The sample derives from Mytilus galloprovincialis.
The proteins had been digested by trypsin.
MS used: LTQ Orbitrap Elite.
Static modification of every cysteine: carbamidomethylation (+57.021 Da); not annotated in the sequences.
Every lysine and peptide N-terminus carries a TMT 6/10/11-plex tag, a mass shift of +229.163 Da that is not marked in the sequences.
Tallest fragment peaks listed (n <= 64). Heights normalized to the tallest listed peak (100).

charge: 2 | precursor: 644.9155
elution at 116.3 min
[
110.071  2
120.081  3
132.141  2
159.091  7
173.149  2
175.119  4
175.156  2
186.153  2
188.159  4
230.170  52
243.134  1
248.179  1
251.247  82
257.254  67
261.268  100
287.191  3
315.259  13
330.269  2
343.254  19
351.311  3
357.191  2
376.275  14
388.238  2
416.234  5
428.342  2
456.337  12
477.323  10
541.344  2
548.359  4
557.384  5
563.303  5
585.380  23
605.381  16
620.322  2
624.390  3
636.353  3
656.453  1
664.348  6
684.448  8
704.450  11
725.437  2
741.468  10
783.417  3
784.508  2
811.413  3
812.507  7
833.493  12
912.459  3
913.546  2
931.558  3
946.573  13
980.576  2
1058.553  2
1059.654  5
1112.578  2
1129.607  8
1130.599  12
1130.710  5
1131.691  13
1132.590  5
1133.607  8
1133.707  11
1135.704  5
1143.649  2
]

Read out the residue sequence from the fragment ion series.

The neutral mass calculated from the precursor m/z 644.9155 and charge 2+ is 1287.816 Da.

The y ions, taken from the C-terminus, build up from water plus a proton (19.018):
y1 376.275: +357.257 = K(+229.16)
y2 477.323: +101.048 = T
y3 548.359: +71.036 = A
y4 605.381: +57.022 = G
y5 704.450: +99.069 = V
y6 833.493: +129.043 = E
y7 946.573: +113.080 = L/I
Remaining mass between the last y ion and MH+: 342.25 = L/I with the terminal +229.16

b series, read from the N-terminus, beginning at a proton (1.007):
b1 343.254: +342.247 = L/I with the terminal +229.16
b2 456.337: +113.083 = L/I
b3 585.380: +129.043 = E
b4 684.448: +99.068 = V
b5 741.468: +57.020 = G
b6 812.507: +71.039 = A
b7 913.546: +101.039 = T
The whole peptide (MH+ - H2O) lies 357.27 above the last b ion, matching K(+229.16)

The sequence assigned to this spectrum is LLEVGATK, and its computed mass is 1287.817 Da. Note that the steps do not separate L from I.

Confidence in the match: almost certain
Annotated peaks: y1 +K (376.275), y2 +T (477.323), y3 +A (548.359), y4 +G (605.381), y5 +V (704.450), y6 +E (833.493), y7 +L (946.573), b1 +L (343.254), b2 +L (456.337), b3 +E (585.380), b4 +V (684.448), b5 +G (741.468), b6 +A (812.507), b7 +T (913.546), a1 (315.259), a2 (428.342), a3 (557.384), a4 (656.453), a6 (784.508), tag ion (230.170)
Looks chimeric with: GEFTFTK/2 at m/z 644.37, with b2 (416.234), b3 (563.303), y3 (624.390), b4 (664.348), y4 (725.437), b5 (811.413), b6 (912.459)